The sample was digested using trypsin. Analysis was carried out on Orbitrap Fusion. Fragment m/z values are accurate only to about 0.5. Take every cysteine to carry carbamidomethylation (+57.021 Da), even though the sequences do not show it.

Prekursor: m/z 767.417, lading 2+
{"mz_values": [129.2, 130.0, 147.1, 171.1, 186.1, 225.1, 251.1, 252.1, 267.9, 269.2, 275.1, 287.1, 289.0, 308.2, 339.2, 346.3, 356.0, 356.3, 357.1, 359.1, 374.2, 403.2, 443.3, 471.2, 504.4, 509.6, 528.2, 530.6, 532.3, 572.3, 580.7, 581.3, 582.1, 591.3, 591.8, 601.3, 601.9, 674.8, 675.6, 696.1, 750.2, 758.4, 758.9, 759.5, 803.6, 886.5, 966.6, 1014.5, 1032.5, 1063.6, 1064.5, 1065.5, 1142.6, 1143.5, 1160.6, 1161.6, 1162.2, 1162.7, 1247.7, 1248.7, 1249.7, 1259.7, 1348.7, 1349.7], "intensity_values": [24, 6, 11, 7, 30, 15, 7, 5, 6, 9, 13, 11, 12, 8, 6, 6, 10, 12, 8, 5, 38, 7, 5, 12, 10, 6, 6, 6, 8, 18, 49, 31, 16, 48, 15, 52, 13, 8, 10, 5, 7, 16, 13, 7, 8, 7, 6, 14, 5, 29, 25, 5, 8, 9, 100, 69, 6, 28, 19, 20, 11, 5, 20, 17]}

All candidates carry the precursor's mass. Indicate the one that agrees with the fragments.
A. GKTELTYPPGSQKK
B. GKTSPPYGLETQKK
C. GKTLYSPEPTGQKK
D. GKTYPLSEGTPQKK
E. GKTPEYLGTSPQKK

Best fit: B
In terms of matched b and y ions, the counts are 9 for A, 18 for B, 10 for C, 11 for D and 9 for E.

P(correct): 99%
What each peak is:
  129.2 y1-H2O
  147.1 y1
  186.1 b2
  269.2 b3-H2O
  275.1 y2
  287.1 b3
  346.3 a4
  374.2 b4
  403.2 y3
  443.3 a5
  471.2 b5
  504.4 y4
  532.3 y9++
  580.7 y10++
  674.8 y12++
  758.4 prec-H2O++
  803.6 y7
  966.6 y8
  1063.6 y9
  1064.5 y9 iso1
  1142.6 y10-H2O
  1143.5 y10-NH3
  1160.6 y10
  1161.6 y10 iso1
  1247.7 y11
  1259.7 b12
  1348.7 y12
  1349.7 y12 iso1